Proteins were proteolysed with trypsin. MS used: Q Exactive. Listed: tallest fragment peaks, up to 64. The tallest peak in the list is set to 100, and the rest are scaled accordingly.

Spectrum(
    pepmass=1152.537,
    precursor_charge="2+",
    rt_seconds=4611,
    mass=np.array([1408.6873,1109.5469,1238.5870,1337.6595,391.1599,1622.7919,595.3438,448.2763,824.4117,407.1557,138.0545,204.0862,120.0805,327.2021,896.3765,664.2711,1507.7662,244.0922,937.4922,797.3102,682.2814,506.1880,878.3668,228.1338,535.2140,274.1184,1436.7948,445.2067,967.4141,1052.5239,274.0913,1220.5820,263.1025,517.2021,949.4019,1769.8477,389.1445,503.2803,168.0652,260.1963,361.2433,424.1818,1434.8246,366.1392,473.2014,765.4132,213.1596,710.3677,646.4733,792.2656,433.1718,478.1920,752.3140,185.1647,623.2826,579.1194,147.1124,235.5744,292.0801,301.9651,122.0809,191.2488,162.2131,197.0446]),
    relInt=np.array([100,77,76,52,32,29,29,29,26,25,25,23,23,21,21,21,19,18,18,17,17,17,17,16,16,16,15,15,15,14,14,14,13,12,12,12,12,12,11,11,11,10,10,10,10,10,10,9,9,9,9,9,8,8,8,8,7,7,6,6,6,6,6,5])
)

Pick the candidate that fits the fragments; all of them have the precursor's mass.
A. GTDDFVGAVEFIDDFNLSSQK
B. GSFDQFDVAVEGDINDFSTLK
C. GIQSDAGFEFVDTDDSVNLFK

B, GSFDQFDVAVEGDINDFSTLK.

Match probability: 99%
Interpreted peaks: 120.0805 (imm. F) | 147.1124 (y1) | 228.1338 (int. IN) | 244.0922 (int. DQ) | 260.1963 (y2) | 263.1025 (int. FD) | 274.1184 (b3-H2O) | 361.2433 (y3) | 389.1445 (b4-H2O) | 391.1599 (int. FDQ) | 407.1557 (b4) | 448.2763 (y4) | 478.1920 (int. SFDQ) | 506.1880 (int. DQFD) | 517.2021 (b5-H2O) | 535.2140 (b5) | 595.3438 (y5) | 664.2711 (b6-H2O) | 682.2814 (b6) | 710.3677 (y6) | 797.3102 (b7) | 824.4117 (y7) | 878.3668 (b8-H2O) | 896.3765 (b8) | 937.4922 (y8) | 949.4019 (b9-H2O) | 967.4141 (b9) | 1052.5239 (y9) | 1109.5469 (y10) | 1220.5820 (y11-H2O) | 1238.5870 (y11) | 1337.6595 (y12) | 1408.6873 (y13) | 1507.7662 (y14) | 1622.7919 (y15) | 1769.8477 (y16)